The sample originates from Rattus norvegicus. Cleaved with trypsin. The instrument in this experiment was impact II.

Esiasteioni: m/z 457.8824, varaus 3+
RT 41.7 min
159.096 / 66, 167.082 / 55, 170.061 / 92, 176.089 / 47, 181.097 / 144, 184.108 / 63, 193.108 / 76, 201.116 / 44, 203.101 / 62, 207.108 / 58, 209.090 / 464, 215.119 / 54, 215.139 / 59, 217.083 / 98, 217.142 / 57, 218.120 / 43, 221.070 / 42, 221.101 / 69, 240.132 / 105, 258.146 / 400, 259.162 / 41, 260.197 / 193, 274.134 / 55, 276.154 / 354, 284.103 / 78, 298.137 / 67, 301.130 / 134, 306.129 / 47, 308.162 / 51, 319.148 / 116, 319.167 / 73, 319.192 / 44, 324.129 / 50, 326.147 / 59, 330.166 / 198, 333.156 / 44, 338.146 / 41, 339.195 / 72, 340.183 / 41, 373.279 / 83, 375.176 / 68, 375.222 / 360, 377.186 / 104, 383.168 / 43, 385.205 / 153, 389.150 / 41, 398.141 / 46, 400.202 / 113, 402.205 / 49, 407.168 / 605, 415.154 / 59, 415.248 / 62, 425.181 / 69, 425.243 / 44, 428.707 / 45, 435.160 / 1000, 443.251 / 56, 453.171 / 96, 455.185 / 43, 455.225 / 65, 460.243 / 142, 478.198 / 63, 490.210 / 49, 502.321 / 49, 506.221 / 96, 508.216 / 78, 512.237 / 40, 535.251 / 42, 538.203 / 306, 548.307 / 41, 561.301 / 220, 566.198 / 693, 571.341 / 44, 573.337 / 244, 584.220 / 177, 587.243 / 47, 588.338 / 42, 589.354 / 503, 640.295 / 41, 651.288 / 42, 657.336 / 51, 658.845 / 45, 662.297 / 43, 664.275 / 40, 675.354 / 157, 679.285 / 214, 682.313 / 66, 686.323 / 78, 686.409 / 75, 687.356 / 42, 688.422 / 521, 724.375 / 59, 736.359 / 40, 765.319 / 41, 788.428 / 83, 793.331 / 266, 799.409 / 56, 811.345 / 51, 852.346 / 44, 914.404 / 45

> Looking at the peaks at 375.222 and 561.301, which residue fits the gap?
gap=186.079; residue=tryptophan (W); residue mass=186.079

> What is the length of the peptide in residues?
Its length is 11 residues.

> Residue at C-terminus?
K (lysine).

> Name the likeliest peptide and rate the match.
1. EGEHMINWVEK: secure

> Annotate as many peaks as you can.
258.146 [y2-H2O+], 276.154 [y2+], 324.129 [int GEH], 375.222 [y3+], 435.160 [b4-H2O+], 453.171 [b4+], 460.243 [y7++], 490.210 [b8-H2O++], 561.301 [y4+], 566.198 [b5-H2O+], 584.220 [b5+], 657.336 [y5-H2O+], 675.354 [y5+], 679.285 [b6-H2O+], 686.323 [precursor++], 788.428 [y6+], 793.331 [b7-H2O+], 811.345 [b7+]